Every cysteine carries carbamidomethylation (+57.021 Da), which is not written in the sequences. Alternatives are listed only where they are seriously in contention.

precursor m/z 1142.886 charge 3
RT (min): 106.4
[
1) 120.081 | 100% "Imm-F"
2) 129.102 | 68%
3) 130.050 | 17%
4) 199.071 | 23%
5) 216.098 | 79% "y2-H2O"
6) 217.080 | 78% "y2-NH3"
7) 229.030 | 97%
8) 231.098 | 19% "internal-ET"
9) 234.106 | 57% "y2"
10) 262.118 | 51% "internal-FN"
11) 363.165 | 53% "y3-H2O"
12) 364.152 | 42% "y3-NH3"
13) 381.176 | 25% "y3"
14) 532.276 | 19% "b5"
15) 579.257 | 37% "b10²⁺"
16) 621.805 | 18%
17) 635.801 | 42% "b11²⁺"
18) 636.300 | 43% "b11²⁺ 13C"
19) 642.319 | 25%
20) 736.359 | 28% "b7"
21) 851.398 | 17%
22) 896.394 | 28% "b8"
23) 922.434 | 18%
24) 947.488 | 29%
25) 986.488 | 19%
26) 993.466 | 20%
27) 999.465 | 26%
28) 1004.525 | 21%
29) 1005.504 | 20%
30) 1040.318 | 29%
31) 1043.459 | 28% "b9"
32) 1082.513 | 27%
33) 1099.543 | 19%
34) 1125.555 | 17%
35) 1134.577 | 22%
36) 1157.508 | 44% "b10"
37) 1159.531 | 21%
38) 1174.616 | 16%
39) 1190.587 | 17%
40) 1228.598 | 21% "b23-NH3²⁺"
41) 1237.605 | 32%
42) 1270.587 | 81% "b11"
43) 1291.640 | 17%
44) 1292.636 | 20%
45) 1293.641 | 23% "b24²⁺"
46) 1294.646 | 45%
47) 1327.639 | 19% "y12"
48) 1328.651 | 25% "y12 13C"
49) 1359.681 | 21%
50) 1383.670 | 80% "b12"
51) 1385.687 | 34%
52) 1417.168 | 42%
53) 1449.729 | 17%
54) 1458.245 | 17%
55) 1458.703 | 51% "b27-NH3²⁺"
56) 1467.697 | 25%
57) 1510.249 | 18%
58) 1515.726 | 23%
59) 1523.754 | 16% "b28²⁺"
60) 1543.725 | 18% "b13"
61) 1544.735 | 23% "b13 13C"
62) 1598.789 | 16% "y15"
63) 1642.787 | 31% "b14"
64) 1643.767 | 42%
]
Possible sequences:
#1 KSTSQGFCFNILCVGETGIGKSTLMDTLFNT (prob. 90%)
Elemental formula: C148H236N38O49S3 | Calculated mass: 3425.6305 Da | Bond coverage: 14 of 30 | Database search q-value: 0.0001 | Protein match: Septin-11 (SEPTIN11, Q9NVA2) | Protein positions: 34-64 | Organism: Homo sapiens | Precursor neutral mass: 3425.636 Da

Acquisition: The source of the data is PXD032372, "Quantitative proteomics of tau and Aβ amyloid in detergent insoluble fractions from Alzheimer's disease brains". Derived from Homo sapiens. Digestion enzyme: Lys-N. How were the spectra acquired? On Orbitrap Eclipse, using HCD.